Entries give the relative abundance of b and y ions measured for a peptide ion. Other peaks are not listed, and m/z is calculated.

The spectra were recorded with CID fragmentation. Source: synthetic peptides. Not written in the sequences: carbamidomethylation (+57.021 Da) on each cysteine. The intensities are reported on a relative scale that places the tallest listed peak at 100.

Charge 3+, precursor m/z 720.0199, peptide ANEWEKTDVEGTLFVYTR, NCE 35
220.119: 1% y_3^2+,
276.167: 5% y_2,
315.130: 3% b_3,
343.187: 1% y_5^2+,
399.729: 2% y_6^2+,
430.201: 1% b_7^2+,
439.230: 28% y_3,
450.253: 1% y_7^2+,
487.714: 3% b_8^2+,
501.209: 3% b_4,
537.249: 6% b_9^2+,
538.298: 29% y_4,
543.285: 4% y_9^2+,
592.819: 3% y_10^2+,
601.770: 16% b_10^2+,
630.252: 12% b_5,
630.281: 12% b_11^2+,
650.333: 2% y_11^2+,
680.804: 12% b_12^2+,
685.367: 100% y_5,
737.346: 22% b_13^2+,
758.347: 3% b_6,
764.904: 3% y_13^2+,
798.451: 15% y_6,
810.881: 25% b_14^2+,
829.425: 4% y_14^2+,
859.394: 2% b_7,
860.415: 26% b_15^2+,
899.499: 6% y_7,
922.465: 2% y_15^2+,
956.520: 12% y_8,
974.421: 5% b_8,
986.986: 2% y_16^2+,
992.470: 7% b_17^2+,
1044.008: 1% y_17^2+,
1073.490: 6% b_9,
1085.563: 3% y_9,
1184.631: 1% y_10,
1202.532: 5% b_10,
1259.554: 2% b_11,
1360.602: 1% b_12,
1400.706: 1% y_12,
1473.686: 1% b_13

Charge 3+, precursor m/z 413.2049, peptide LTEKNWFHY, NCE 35
182.081: 4% y_1,
215.139: 12% b_2,
293.663: 1% b_5^2+,
319.140: 1% y_2,
326.648: 2% y_4^2+,
344.182: 1% b_3,
383.669: 1% y_5^2+,
386.703: 1% b_6^2+,
447.716: 5% y_6^2+,
466.208: 4% y_3,
472.277: 4% b_4,
512.238: 58% y_7^2+,
528.767: 7% b_8^2+,
562.762: 100% y_8^2+,
586.320: 1% b_5,
652.288: 1% y_4,
766.331: 1% y_5,
772.399: 1% b_6,
894.426: 1% y_6,
919.467: 1% b_7

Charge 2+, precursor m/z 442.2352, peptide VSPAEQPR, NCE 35
175.119: 1% y_1,
187.108: 3% b_2,
272.172: 2% y_2,
349.185: 100% y_6^2+,
355.198: 2% b_4,
392.701: 4% y_7^2+,
400.230: 2% y_3,
484.240: 1% b_5,
529.273: 2% y_4,
600.310: 1% y_5,
612.299: 2% b_6,
697.363: 10% y_6,
709.352: 1% b_7,
784.395: 1% y_7

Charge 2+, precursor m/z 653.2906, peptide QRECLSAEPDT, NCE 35
235.092: 2% y_2,
285.167: 1% b_2,
332.145: 54% y_3,
387.682: 1% b_6^2+,
414.210: 1% b_3,
423.200: 1% b_7^2+,
461.188: 7% y_4,
487.722: 3% b_8^2+,
532.225: 2% y_5,
536.248: 3% b_9^2+,
574.240: 1% b_4,
589.261: 1% y_10^2+,
593.761: 18% b_10^2+,
619.257: 7% y_6,
687.324: 10% b_5,
732.341: 1% y_7,
774.356: 5% b_6,
845.393: 15% b_7,
892.372: 1% y_8,
974.436: 100% b_8,
1021.414: 1% y_9,
1177.515: 1% y_10,
1186.516: 1% b_10

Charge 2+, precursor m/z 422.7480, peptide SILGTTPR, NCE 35
175.119: 1% y_1,
201.123: 40% b_2,
237.637: 1% y_4^2+,
266.148: 1% y_5^2+,
272.172: 3% y_2,
314.207: 32% b_3,
322.690: 17% y_6^2+,
371.229: 4% b_4,
373.219: 8% y_3,
379.232: 1% y_7^2+,
472.277: 4% b_5,
474.267: 8% y_4,
531.289: 43% y_5,
573.324: 1% b_6,
644.373: 100% y_6,
670.377: 1% b_7

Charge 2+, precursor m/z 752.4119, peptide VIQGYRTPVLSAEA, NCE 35
213.160: 1% b_2,
219.098: 1% y_2,
290.135: 2% y_3,
341.218: 2% b_3,
377.167: 7% y_4,
398.240: 1% b_4,
409.730: 1% b_7^2+,
458.256: 1% b_8^2+,
472.264: 1% y_9^2+,
490.251: 9% y_5,
507.790: 1% b_9^2+,
561.303: 2% b_5,
564.332: 5% b_10^2+,
582.306: 1% y_11^2+,
589.319: 1% y_6,
607.848: 9% b_11^2+,
643.367: 17% b_12^2+,
646.336: 12% y_12^2+,
686.372: 12% y_7,
702.878: 2% y_13^2+,
707.888: 100% b_13^2+,
717.404: 9% b_6,
787.420: 6% y_8,
818.452: 15% b_7,
915.505: 2% b_8,
943.521: 4% y_9,
1014.573: 25% b_9,
1106.584: 2% y_10,
1127.657: 36% b_10,
1163.605: 8% y_11,
1214.689: 11% b_11,
1285.726: 14% b_12,
1291.664: 2% y_12,
1404.748: 1% y_13,
1414.769: 1% b_13

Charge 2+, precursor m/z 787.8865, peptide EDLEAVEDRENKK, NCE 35
245.077: 3% b_2,
275.208: 2% y_2,
358.161: 6% b_3,
389.251: 7% y_3,
395.214: 1% y_6^2+,
487.203: 6% b_4,
509.270: 2% y_8^2+,
518.293: 3% y_4,
529.243: 3% b_9^2+,
544.788: 22% y_9^2+,
558.241: 9% b_5,
593.765: 1% b_10^2+,
609.310: 6% y_10^2+,
650.786: 1% b_11^2+,
657.309: 24% b_6,
665.852: 100% y_11^2+,
674.394: 50% y_5,
714.834: 23% b_12^2+,
901.379: 18% b_8,
918.464: 28% y_7,
1017.532: 18% y_8,
1057.480: 7% b_9,
1088.569: 25% y_9,
1186.522: 15% b_10,
1217.612: 5% y_10,
1300.565: 13% b_11,
1330.696: 1% y_11,
1428.660: 29% b_12

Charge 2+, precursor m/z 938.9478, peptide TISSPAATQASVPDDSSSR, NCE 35
302.171: 1% b_3,
349.183: 1% y_3,
389.203: 1% b_4,
436.215: 3% y_4,
475.215: 1% y_9^2+,
486.256: 1% b_5,
551.242: 3% y_5,
557.293: 1% b_6,
625.286: 1% y_12^2+,
628.330: 1% b_7,
660.805: 1% y_13^2+,
666.269: 1% y_6,
696.323: 1% y_14^2+,
729.378: 1% b_8,
744.850: 13% y_15^2+,
763.322: 100% y_7,
788.366: 6% y_16^2+,
831.882: 6% y_17^2+,
857.436: 3% b_9,
862.390: 8% y_8,
888.424: 1% y_18^2+,
928.473: 2% b_10,
949.422: 10% y_9,
1015.505: 2% b_11,
1020.459: 9% y_10,
1114.574: 18% b_12,
1148.518: 5% y_11,
1211.627: 1% b_13,
1249.566: 8% y_12,
1320.603: 4% y_13,
1326.654: 1% b_14,
1391.640: 1% y_14,
1441.681: 1% b_15,
1488.693: 4% y_15,
1528.713: 1% b_16,
1575.724: 1% y_16,
1615.745: 1% b_17,
1662.757: 1% y_17,
1702.777: 1% b_18

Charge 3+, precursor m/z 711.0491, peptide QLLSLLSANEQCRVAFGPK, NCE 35
242.150: 3% b_2,
244.166: 1% y_2,
260.150: 1% y_5^2+,
301.187: 2% y_3,
355.234: 3% b_3,
442.266: 2% b_4,
448.255: 3% y_4,
519.293: 6% y_5,
531.779: 9% y_9^2+,
555.350: 2% b_5,
596.301: 5% y_10^2+,
618.361: 3% y_6,
653.322: 13% y_11^2+,
668.434: 7% b_6,
688.841: 38% y_12^2+,
732.357: 86% y_13^2+,
755.466: 1% b_7,
757.393: 3% b_13^2+,
774.462: 2% y_7,
788.899: 98% y_14^2+,
826.503: 3% b_8,
842.446: 4% b_15^2+,
845.441: 34% y_15^2+,
888.957: 64% y_16^2+,
915.980: 4% b_16^2+,
934.493: 1% y_8,
944.491: 10% b_17^2+,
945.499: 100% y_17^2+,
993.017: 3% b_18^2+,
1002.041: 3% y_18^2+,
1062.551: 1% y_9,
1069.589: 1% b_10,
1191.594: 1% y_10,
1197.647: 1% b_11,
1463.706: 1% y_13

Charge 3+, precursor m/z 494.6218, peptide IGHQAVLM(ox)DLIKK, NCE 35
147.113: 4% y_1,
154.589: 1% b_3^2+,
171.113: 6% b_2,
251.192: 5% y_4^2+,
254.137: 2% b_5^2+,
275.208: 8% y_2,
308.172: 11% b_3,
360.214: 6% b_7^2+,
382.223: 15% y_6^2+,
388.292: 16% y_3,
433.731: 8% b_8^2+,
436.230: 16% b_4,
438.765: 39% y_7^2+,
488.299: 68% y_8^2+,
501.376: 8% y_4,
507.267: 7% b_5,
523.818: 12% y_9^2+,
547.787: 8% b_10^2+,
587.847: 16% y_10^2+,
604.329: 9% b_11^2+,
606.336: 33% b_6,
616.403: 24% y_5,
656.376: 58% y_11^2+,
668.376: 11% b_12^2+,
684.887: 100% y_12^2+,
719.420: 9% b_7,
763.438: 19% y_6,
866.455: 1% b_8,
876.522: 10% y_7,
975.591: 1% y_8,
981.482: 2% b_9,
1046.628: 1% y_9,
1094.566: 1% b_10,
1174.686: 1% y_10,
1207.650: 4% b_11

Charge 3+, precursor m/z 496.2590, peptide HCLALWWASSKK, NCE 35
147.113: 2% y_1,
206.094: 1% b_3^2+,
225.140: 1% y_4^2+,
241.613: 1% b_4^2+,
260.658: 4% y_5^2+,
275.208: 4% y_2,
298.097: 11% b_2,
298.155: 11% b_5^2+,
353.698: 36% y_6^2+,
362.240: 5% y_3,
391.194: 15% b_6^2+,
411.181: 4% b_3,
446.737: 28% y_7^2+,
449.272: 54% y_4,
482.218: 22% b_4,
484.234: 22% b_7^2+,
503.279: 2% y_8^2+,
520.309: 89% y_5,
538.798: 2% y_9^2+,
563.269: 1% b_9^2+,
595.302: 100% b_5,
595.340: 100% y_10^2+,
606.785: 70% b_10^2+,
670.832: 3% b_11^2+,
675.355: 39% y_11^2+,
706.388: 66% y_6,
781.381: 90% b_6,
892.468: 9% y_7,
967.461: 5% b_7,
1005.552: 1% y_8,
1038.498: 3% b_8,
1076.589: 1% y_9,
1125.530: 1% b_9,
1212.562: 2% b_10

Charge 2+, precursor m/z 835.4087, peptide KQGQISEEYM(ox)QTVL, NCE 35
257.161: 1% b_2,
314.182: 1% b_3,
332.218: 1% y_3,
386.203: 1% b_7^2+,
442.241: 4% b_4,
460.277: 2% y_4,
532.256: 1% b_9^2+,
555.325: 15% b_5,
605.774: 1% b_10^2+,
607.312: 3% y_5,
642.357: 5% b_6,
669.803: 8% b_11^2+,
720.327: 28% b_12^2+,
769.861: 100% b_13^2+,
770.375: 100% y_6,
771.400: 12% b_7,
899.418: 2% y_7,
900.442: 12% b_8,
1028.460: 2% y_8,
1063.505: 9% b_9,
1115.493: 6% y_9,
1210.541: 10% b_10,
1228.577: 2% y_10,
1338.599: 6% b_11,
1356.635: 1% y_11,
1413.657: 1% y_12,
1439.647: 3% b_12,
1538.716: 1% b_13,
1541.715: 1% y_13

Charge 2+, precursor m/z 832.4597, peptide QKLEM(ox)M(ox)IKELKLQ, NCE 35
257.161: 1% b_2,
260.160: 8% y_2,
370.245: 4% b_3,
388.255: 21% y_3,
397.183: 1% b_6^2+,
436.284: 1% y_7^2+,
499.287: 7% b_4,
501.340: 25% y_4,
509.802: 1% y_8^2+,
582.294: 2% b_9^2+,
583.320: 3% y_9^2+,
630.382: 39% y_5,
638.836: 13% b_10^2+,
646.323: 2% b_5,
647.841: 5% y_10^2+,
702.883: 58% b_11^2+,
704.383: 12% y_11^2+,
758.477: 29% y_6,
759.425: 100% b_12^2+,
768.430: 29% y_12^2+,
871.561: 7% y_7,
906.442: 7% b_7,
1018.597: 12% y_8,
1034.537: 9% b_8,
1163.580: 8% b_9,
1165.632: 20% y_9,
1276.664: 15% b_10,
1294.675: 7% y_10,
1404.759: 3% b_11,
1407.759: 11% y_11,
1517.843: 2% b_12,
1535.854: 1% y_12